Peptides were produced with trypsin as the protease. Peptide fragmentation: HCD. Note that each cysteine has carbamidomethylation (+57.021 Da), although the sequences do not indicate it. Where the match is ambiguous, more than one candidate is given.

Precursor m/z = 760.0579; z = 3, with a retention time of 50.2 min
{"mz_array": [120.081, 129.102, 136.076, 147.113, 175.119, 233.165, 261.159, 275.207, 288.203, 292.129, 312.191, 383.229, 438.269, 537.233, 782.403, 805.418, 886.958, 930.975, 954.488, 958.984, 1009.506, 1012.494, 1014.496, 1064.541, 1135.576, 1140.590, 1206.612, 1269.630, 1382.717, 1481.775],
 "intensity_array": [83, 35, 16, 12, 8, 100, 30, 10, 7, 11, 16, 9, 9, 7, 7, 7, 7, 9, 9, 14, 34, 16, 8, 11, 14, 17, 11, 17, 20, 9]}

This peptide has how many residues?
The peptide has 19 residues.

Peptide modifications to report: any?
No modifications to list.

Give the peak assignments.
120.08 immonium F, 129.10 y1-18, 136.08 immonium Y, 147.11 y1, 233.17 a2, 261.16 b2, 275.21 y2, 292.13 internal YQ, 438.27 y3, 782.40 y6, 805.42 y13^2, 886.96 y14^2, 958.98 y16^2, 1009.51 y17^2, 1012.49 y8, 1140.59 y9, 1269.63 y10, 1382.72 y11, 1481.78 y12

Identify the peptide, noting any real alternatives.
FLTGSYQVLEKTESEQYKK (prob. 0.99)

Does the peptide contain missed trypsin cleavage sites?
Yes: after K11 and K18 (2 in all).

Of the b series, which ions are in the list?
b2.

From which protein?
Arf-GAP with GTPase, ANK repeat and PH domain-containing protein 2 (AGAP2, Q99490), residues 426 to 444.

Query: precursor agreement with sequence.
From the calculated m/z, 760.0582, an error of -0.4 ppm follows.